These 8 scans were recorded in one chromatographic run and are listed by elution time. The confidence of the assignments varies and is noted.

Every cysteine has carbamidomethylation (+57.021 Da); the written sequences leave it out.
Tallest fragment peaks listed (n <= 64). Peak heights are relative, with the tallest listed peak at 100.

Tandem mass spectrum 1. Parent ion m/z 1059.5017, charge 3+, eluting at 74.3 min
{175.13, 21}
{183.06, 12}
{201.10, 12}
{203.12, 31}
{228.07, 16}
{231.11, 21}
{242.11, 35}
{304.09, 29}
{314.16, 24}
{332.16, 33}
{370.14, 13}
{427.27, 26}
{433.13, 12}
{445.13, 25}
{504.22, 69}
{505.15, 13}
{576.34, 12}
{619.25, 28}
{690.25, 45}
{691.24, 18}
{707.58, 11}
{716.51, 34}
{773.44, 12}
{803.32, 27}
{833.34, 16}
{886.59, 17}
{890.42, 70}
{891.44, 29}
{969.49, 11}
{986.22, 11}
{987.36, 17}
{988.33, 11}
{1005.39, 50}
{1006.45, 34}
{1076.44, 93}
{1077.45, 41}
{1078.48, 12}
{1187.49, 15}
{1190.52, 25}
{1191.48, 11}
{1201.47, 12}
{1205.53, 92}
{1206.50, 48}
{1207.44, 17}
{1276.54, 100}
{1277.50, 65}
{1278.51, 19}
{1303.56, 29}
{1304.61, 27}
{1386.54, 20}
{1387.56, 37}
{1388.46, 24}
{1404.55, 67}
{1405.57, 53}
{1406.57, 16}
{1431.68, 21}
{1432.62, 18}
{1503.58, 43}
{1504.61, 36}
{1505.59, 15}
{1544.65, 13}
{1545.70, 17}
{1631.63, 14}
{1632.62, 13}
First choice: MVTLMQEKNDLQ(+0.98)LQVQAEADSLADAEER
Confidence: 25%
Other contenders: MVTLMQEKNDLQLQVQ(+0.98)AEADSLADAEER (confidence 20%); MVTLMQEKN(+0.98)DLQLQVQAEADSLADAEER (confidence 15%); MVTLMQEKNDLQLQ(+0.98)VQAEADSLADAEER (confidence 5%)
Matched peaks under the best match: 175.13 [y1], 304.09 [y2], 433.13 [y3], 504.22 [y4], 619.25 [y5], 690.25 [y6], 803.32 [y7], 890.42 [y8], 1005.39 [y9], 1076.44 [y10], 1205.53 [y11], 1276.54 [y12], 1404.55 [y13], 1503.58 [y14], 1631.63 [y15], 231.11 [b2], 332.16 [b3], 445.13 [b4], 576.34 [b5], 833.34 [b7], 1190.52 [b10], 1303.56 [b11], 1545.70 [b13], 773.44 [b13²⁺], 987.36 [y9-H2O], 1386.54 [y13-H2O], 1387.56 [y13-NH3], 314.16 [b3-H2O], 427.27 [b4-H2O], 203.12 [a2], 1187.49 [b21²⁺ or y11-H2O], 505.15 [y4 13C], 691.24 [y6 13C], 891.44 [y8 13C], 988.33 [y9-H2O 13C], 1006.45 [y9 13C], 1077.45 [y10 13C], 1191.48 [b10 13C], 1206.50 [y11 13C], 1277.50 [y12 13C], 1304.61 [b11 13C], 1388.46 [y13-NH3 13C], 1405.57 [y13 13C], 1504.61 [y14 13C], 1632.62 [y15 13C]

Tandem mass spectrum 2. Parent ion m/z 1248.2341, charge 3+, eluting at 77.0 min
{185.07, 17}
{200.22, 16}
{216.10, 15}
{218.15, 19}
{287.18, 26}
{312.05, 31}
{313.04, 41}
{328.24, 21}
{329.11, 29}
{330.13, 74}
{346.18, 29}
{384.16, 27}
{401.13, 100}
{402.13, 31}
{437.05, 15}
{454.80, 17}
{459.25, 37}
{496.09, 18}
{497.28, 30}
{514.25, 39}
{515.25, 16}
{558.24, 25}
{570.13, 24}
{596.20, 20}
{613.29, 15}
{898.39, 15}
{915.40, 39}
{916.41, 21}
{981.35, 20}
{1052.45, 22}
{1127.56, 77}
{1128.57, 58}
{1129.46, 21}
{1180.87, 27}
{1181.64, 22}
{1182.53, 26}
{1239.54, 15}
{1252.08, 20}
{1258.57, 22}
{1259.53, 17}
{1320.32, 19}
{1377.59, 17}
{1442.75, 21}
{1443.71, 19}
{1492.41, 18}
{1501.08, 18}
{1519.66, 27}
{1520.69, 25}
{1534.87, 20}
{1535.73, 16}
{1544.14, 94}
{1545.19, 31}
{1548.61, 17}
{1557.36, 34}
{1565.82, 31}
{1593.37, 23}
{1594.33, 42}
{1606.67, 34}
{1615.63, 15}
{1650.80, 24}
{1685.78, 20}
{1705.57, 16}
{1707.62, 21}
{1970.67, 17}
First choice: NSQALVSDMDYRNYLHQWTCMPDQNDVIQAK with an M+2 precursor
Confidence: 65%
Other contenders: NSQALVSDMDYRN(+0.98)YLHQWTCMPDQNDVIQAK with an M+1 precursor (confidence 25%); NSQALVSDMDYRNYLHQ(+0.98)WTCMPDQNDVIQAK with an M+1 precursor (confidence 5%)
Protein's organism: Homo sapiens
Matched peaks under the best match: 218.15 [y2], 346.18 [y3], 459.25 [y4], 558.24 [y5], 915.40 [y8], 1127.56 [y10], 1258.57 [y11], 1519.66 [y13], 330.13 [b3], 401.13 [b4], 514.25 [b5], 613.29 [b6], 1534.87 [b25²⁺], 329.11 [y3-NH3], 898.39 [y8-NH3], 185.07 [b2-NH3], 312.05 [b3-H2O], 313.04 [b3-NH3], 384.16 [b4-NH3], 497.28 [b5-NH3], 596.20 [b6-NH3], 328.24 [y3-H2O or y6-H2O²⁺], 1180.87 [y19²⁺ or y29³⁺], 402.13 [b4 13C], 515.25 [b5 13C], 916.41 [y8 13C], 1128.57 [y10 13C], 1259.53 [y11 13C], 1520.69 [y13 13C]

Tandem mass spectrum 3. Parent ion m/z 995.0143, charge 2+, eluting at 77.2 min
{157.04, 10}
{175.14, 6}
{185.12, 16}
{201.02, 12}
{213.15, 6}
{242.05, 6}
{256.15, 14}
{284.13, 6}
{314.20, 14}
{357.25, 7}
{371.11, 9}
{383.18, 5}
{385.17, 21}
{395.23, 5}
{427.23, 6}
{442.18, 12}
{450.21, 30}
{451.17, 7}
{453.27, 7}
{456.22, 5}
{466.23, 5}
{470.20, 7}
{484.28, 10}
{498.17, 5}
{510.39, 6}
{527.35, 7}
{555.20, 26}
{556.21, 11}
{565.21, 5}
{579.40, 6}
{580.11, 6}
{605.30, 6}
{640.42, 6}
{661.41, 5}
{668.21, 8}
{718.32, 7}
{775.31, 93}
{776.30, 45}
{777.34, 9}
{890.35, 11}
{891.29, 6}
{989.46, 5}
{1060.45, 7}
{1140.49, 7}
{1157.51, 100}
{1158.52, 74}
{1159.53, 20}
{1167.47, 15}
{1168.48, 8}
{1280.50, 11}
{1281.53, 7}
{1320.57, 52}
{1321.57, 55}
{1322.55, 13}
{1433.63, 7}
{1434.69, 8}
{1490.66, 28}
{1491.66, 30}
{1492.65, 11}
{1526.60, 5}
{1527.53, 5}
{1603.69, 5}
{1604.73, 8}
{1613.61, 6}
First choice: AIAELGIYPAVDPLDSTSR with an M+1 precursor
Confidence: 60%
Matched peaks: 175.14 [y1], 450.21 [y4], 565.21 [y5], 775.31 [y7], 890.35 [y8], 989.46 [y9], 1060.45 [y10], 1157.51 [y11], 579.40 [y11²⁺], 1320.57 [y12], 1433.63 [y13], 1490.66 [y14], 1603.69 [y15], 185.12 [b2], 256.15 [b3], 385.17 [b4], 498.17 [b5], 555.20 [b6], 668.21 [b7], 1140.49 [y11-NH3], 357.25 [a4], 470.20 [a5], 527.35 [a6], 640.42 [a7], 157.04 [a2 or y1-H2O], 451.17 [y4 13C], 556.21 [b6 13C], 776.30 [y7 13C], 891.29 [y8 13C], 1158.52 [y11 13C], 1434.69 [y13 13C], 1491.66 [y14 13C]

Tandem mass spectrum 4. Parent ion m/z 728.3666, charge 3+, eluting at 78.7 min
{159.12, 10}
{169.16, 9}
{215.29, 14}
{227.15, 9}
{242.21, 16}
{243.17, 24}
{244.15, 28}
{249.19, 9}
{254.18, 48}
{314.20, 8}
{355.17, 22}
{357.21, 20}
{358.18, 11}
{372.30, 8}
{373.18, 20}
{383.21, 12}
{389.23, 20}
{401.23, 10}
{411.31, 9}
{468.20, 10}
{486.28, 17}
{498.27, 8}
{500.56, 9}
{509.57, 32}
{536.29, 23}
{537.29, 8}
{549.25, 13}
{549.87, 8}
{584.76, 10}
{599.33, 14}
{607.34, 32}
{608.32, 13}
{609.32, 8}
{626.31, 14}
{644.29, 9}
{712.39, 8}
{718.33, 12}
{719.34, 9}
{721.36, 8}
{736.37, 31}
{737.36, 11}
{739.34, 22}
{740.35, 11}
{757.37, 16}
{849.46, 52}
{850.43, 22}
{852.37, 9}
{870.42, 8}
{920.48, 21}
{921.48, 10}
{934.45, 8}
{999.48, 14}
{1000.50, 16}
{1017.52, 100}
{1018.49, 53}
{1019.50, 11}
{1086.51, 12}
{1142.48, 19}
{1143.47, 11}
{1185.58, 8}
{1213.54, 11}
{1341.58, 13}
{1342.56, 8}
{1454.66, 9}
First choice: GTLEDQIIQAN(-17.03)PALEAFGNAK
Confidence: 30%
Other contenders: GTLEDQIIQ(-17.03)ANPALEAFGNAK (confidence 10%)
Matched peaks under the best match: 389.23 [y4], 536.29 [y5], 607.34 [y6], 736.37 [y7], 849.46 [y8], 920.48 [y9], 1017.52 [y10], 509.57 [y10²⁺], 1185.58 [y12], 159.12 [b2], 401.23 [b4], 644.29 [b6], 757.37 [b7], 870.42 [b8], 314.20 [y3-H2O], 718.33 [y7-H2O], 999.48 [y10-H2O], 1000.50 [y10-NH3], 254.18 [b3-H2O], 383.21 [b4-H2O], 498.27 [b5-H2O], 626.31 [b6-H2O], 739.34 [b7-H2O], 852.37 [b8-H2O], 244.15 [a3], 373.18 [a4], 537.29 [y5 13C], 608.32 [y6 13C], 737.36 [y7 13C], 850.43 [y8 13C], 921.48 [y9 13C], 1018.49 [y10 13C]

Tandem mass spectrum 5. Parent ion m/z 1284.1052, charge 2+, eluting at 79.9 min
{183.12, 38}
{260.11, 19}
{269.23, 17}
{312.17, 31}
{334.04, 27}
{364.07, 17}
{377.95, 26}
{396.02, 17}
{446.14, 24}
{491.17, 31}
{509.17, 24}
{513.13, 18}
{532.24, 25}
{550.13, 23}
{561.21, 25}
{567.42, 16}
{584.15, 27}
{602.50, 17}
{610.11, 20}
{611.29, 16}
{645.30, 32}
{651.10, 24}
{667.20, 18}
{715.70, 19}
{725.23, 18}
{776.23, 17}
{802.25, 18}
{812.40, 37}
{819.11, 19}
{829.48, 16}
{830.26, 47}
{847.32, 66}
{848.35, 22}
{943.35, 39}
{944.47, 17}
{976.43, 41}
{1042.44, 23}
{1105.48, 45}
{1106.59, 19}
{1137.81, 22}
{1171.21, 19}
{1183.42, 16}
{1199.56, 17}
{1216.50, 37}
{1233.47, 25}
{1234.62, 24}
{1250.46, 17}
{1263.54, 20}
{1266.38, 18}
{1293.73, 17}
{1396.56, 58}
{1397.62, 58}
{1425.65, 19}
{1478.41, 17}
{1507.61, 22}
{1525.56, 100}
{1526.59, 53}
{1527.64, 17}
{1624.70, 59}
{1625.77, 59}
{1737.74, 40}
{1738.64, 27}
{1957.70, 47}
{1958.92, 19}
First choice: D(-18.01)GGSPITGYLVEYQEEGTQDWIK
Confidence: 60%
Other contenders: DGGS(-18.01)PITGYLVEYQEEGTQDWIK (confidence 25%)
Protein's organism: Homo sapiens
Matched peaks under the best match: 260.11 [y2], 446.14 [y3], 561.21 [y4], 847.32 [y7], 976.43 [y8], 1105.48 [y9], 1233.47 [y10], 1396.56 [y11], 1525.56 [y12], 1624.70 [y13], 1737.74 [y14], 1957.70 [y16], 396.02 [b5], 509.17 [b6], 610.11 [b7], 667.20 [b8], 830.26 [b9], 943.35 [b10], 1042.44 [b11], 1216.50 [y10-NH3], 1507.61 [y12-H2O], 377.95 [b5-H2O], 491.17 [b6-H2O], 802.25 [a9], 848.35 [y7 13C], 944.47 [b10 13C], 1106.59 [y9 13C], 1234.62 [y10 13C], 1397.62 [y11 13C], 1526.59 [y12 13C], 1625.77 [y13 13C], 1738.64 [y14 13C]

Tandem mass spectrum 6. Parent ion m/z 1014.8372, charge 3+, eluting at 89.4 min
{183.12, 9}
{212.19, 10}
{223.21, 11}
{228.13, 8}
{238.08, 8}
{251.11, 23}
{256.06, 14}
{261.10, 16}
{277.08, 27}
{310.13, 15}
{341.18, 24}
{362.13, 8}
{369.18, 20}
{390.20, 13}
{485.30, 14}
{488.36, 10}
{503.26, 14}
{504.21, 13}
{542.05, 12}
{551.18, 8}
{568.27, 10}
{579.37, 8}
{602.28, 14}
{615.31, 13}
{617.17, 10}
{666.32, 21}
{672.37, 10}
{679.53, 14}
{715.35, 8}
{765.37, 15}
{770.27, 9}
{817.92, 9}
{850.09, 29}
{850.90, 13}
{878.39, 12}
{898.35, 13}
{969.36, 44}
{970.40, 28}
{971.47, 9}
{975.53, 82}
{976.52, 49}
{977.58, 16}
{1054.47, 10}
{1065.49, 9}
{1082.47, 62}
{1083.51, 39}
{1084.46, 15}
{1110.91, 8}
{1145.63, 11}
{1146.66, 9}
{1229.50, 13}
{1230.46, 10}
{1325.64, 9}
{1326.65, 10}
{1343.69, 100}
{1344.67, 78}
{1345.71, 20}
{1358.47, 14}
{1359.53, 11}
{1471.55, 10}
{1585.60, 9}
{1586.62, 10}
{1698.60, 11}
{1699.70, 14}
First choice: HLEGMSDQAIM(+15.99)ELN(+0.98)LPTGIPIVYELNK
Confidence: 60%
Other contenders: HLEGMSDQAIM(+15.99)ELNLPTGIPIVYELNK with an M+1 precursor (confidence 25%)
Protein's organism: Homo sapiens
Matched peaks under the best match: 261.10 [y2], 503.26 [y4], 666.32 [y5], 765.37 [y6], 878.39 [y7], 975.53 [y8], 488.36 [y8²⁺], 1145.63 [y10], 1343.69 [y12], 672.37 [y12²⁺], 251.11 [b2], 568.27 [b5], 770.27 [b7], 898.35 [b8], 969.36 [b9], 1082.47 [b10], 542.05 [b10²⁺], 1229.50 [b11], 615.31 [b11²⁺], 1358.47 [b12], 1471.55 [b13], 1586.62 [b14], 1699.70 [b15], 362.13 [b3-H2O], 1065.49 [b10-NH3], 223.21 [a2], 1054.47 [a10], 485.30 [b9²⁺ or y4-H2O], 970.40 [b9 13C], 976.52 [y8 13C], 1083.51 [b10 13C], 1146.66 [y10 13C], 1230.46 [b11 13C], 1344.67 [y12 13C], 1359.53 [b12 13C]

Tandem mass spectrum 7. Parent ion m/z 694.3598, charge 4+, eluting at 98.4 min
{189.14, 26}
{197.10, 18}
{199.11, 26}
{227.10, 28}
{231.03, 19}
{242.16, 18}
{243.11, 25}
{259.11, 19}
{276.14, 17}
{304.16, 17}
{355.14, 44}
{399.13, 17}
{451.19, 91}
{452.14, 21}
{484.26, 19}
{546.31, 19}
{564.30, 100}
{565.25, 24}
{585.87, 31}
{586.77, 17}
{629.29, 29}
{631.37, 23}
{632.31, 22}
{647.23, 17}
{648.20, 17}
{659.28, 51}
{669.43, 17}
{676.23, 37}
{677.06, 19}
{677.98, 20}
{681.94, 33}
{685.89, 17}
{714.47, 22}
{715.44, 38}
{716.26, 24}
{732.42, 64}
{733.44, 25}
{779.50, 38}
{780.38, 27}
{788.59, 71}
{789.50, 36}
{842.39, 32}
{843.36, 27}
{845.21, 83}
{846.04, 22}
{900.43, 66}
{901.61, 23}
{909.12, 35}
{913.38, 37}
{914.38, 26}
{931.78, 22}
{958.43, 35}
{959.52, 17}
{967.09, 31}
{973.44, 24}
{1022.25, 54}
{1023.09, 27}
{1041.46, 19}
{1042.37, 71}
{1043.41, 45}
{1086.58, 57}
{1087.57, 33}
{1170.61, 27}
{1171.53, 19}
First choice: IKIEFTPEQIEEFKEAFMLFDR(+14.02)
Confidence: 70%
Other contenders: IKIEFTPEQIEEFKEAFMLFD(+14.02)R (confidence 15%)
Protein's organism: Homo sapiens
Matched peaks under the best match: 189.14 [y1], 304.16 [y2], 451.19 [y3], 564.30 [y4], 842.39 [y6], 913.38 [y7], 1042.37 [y8], 1170.61 [y9], 585.87 [y9²⁺], 659.28 [y10²⁺], 788.59 [y12²⁺], 909.12 [y14²⁺], 973.44 [y15²⁺], 1022.25 [y16²⁺], 681.94 [y16³⁺], 242.16 [b2], 355.14 [b3], 484.26 [b4], 243.11 [b4²⁺], 631.37 [b5], 732.42 [b6], 958.43 [b8], 1086.58 [b9], 931.78 [b15²⁺], 967.09 [b16²⁺], 546.31 [y4-H2O], 714.47 [b6-H2O], 845.21 [y13²⁺ or y20³⁺], 452.14 [y3 13C], 565.25 [y4 13C], 733.44 [b6 13C], 914.38 [y7 13C], 959.52 [b8 13C], 1043.41 [y8 13C], 1087.57 [b9 13C], 1171.53 [y9 13C]

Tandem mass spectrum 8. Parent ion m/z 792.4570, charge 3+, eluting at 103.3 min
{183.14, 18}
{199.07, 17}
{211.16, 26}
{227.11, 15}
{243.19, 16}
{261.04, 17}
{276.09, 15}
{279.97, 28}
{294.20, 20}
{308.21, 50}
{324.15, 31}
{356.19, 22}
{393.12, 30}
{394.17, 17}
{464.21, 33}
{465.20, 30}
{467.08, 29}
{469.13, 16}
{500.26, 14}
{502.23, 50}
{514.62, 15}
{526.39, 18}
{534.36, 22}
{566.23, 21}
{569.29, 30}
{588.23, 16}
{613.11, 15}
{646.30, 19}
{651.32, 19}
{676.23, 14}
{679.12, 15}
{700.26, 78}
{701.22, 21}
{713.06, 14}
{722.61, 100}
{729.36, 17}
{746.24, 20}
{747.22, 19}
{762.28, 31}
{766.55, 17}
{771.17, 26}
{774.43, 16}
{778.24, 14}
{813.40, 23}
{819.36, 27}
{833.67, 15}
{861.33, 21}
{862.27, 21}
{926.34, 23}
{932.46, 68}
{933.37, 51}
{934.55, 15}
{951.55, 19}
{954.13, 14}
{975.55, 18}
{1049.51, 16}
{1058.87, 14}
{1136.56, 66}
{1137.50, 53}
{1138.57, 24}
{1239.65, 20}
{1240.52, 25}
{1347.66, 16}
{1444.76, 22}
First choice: PEEIPPVVAPPIPLLLPTPEEK
Confidence: 99%
Elemental formula: C113H183N23O32
Theoretical neutral mass: 2374.3400 Da
Precursor mass error: +3.9 ppm
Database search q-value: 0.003
Protein's organism: Homo sapiens
Matched peaks: 276.09 [y2], 502.23 [y4], 700.26 [y6], 813.40 [y7], 926.34 [y8], 464.21 [y8²⁺], 1136.56 [y10], 722.61 [y13²⁺], 954.13 [y18²⁺], 227.11 [b2], 356.19 [b3], 469.13 [b4], 566.23 [b5], 762.28 [b7], 861.33 [b8], 932.46 [b9], 1239.65 [b12], 199.07 [a2], 701.22 [y6 13C], 933.37 [b9 13C], 1137.50 [y10 13C]

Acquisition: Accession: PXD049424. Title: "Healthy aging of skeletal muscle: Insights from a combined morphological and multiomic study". Organism: Homo sapiens. The sample: material: skeletal muscle biopsy; clinical group: healthy (no neuromuscular disorder); extract: whole tissue protein lysate, tryptic digest. The proteins had been digested by trypsin. Instrument used: Orbitrap Fusion Lumos. Fragmentation used: HCD. Fragment m/z values are accurate only to about 0.5.